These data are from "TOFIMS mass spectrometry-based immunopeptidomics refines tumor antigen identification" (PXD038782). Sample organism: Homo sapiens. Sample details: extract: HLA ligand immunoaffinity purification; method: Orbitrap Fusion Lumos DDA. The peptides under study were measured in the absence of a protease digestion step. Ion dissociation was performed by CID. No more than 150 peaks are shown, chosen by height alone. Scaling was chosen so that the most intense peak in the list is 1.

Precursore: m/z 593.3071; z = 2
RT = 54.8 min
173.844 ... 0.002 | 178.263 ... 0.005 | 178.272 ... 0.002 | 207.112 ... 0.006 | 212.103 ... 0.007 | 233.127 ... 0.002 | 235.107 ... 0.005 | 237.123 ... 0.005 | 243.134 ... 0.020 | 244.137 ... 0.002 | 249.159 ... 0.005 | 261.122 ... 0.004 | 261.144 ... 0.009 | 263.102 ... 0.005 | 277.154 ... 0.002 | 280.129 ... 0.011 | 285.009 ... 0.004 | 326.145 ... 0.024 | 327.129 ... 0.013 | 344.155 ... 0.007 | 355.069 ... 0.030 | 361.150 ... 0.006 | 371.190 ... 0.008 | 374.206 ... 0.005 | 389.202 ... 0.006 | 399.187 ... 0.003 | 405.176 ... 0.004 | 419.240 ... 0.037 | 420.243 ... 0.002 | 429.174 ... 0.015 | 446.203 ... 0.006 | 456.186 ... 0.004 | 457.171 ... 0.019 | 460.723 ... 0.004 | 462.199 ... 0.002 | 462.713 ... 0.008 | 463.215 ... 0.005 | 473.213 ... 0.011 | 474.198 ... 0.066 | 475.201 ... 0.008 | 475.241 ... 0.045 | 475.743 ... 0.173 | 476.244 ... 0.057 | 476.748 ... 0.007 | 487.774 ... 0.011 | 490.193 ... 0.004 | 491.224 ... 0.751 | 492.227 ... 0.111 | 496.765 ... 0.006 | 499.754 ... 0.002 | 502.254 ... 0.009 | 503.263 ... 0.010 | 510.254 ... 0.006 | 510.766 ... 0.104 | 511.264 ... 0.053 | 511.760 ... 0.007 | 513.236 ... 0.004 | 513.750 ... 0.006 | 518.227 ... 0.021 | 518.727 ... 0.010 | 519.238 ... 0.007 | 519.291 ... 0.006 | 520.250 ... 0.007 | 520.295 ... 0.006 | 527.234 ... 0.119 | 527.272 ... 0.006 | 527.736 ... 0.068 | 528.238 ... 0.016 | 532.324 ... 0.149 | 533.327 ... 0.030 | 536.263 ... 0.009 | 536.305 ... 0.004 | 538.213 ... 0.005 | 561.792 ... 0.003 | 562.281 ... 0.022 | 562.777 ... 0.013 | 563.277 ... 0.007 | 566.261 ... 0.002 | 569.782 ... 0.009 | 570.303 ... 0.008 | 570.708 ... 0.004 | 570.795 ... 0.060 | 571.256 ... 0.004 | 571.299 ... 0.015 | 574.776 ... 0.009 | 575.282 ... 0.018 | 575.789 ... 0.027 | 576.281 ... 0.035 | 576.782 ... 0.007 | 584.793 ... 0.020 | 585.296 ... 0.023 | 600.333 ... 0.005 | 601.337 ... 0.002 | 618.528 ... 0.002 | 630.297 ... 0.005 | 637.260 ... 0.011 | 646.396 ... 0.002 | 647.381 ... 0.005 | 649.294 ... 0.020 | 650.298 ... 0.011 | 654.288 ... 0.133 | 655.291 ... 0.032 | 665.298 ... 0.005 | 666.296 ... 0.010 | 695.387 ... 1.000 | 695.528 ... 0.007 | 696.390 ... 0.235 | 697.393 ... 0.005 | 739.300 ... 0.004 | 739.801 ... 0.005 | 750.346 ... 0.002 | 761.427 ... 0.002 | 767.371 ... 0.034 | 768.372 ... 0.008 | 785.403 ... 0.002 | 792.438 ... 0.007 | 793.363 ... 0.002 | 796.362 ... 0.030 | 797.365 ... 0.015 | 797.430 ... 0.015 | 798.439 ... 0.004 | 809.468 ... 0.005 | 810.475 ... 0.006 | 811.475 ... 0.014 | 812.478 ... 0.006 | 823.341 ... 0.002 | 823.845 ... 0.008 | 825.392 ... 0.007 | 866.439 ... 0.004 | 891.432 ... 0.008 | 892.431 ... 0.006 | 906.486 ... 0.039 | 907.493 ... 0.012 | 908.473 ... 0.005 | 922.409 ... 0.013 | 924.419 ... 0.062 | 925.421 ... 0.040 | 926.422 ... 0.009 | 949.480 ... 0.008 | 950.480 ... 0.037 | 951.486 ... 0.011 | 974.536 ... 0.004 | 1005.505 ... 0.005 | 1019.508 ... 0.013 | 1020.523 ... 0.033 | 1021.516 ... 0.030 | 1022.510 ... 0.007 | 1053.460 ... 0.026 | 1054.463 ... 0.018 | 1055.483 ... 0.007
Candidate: RYVLYPNNF
ID confidence: 0.99
Competing matches: none
Elemental formula: C57H80N14O14 | Monoisotopic mass: 1184.5978 Da | Matched intensity: 65% | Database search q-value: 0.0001 | Protein's organism: Homo sapiens | Observed mass: 1184.600 Da
Identified fragments: 212.10 is internal PN, 233.13 is internal YP-CO, 249.16 is internal LY-CO, 261.12 is internal YP, 263.10 is y2-NH3, 277.15 is internal LY, 280.13 is y2, 326.15 is internal PNN, 374.21 is internal LYP, 419.24 is b3, 420.24 is b3+i, 473.21 is y4-H2O, 474.20 is y4-NH3, 475.20 is y4-NH3+i, 491.22 is y4, 492.23 is y4+i, 502.25 is b8-NH3²⁺, 510.77 is b8²⁺, 511.26 is b8²⁺+i, 532.32 is b4, 533.33 is b4+i, 584.79 is precursor-NH3²⁺, 585.30 is precursor-NH3²⁺+i, 637.26 is y5-NH3, 654.29 is y5, 655.29 is y5+i, 695.39 is b5, 696.39 is b5+i, 697.39 is b5+2i, 750.35 is y6-NH3, 767.37 is y6, 768.37 is y6+i, 792.44 is b6, 866.44 is y7, 906.49 is b7, 907.49 is b7+i, 1020.52 is b8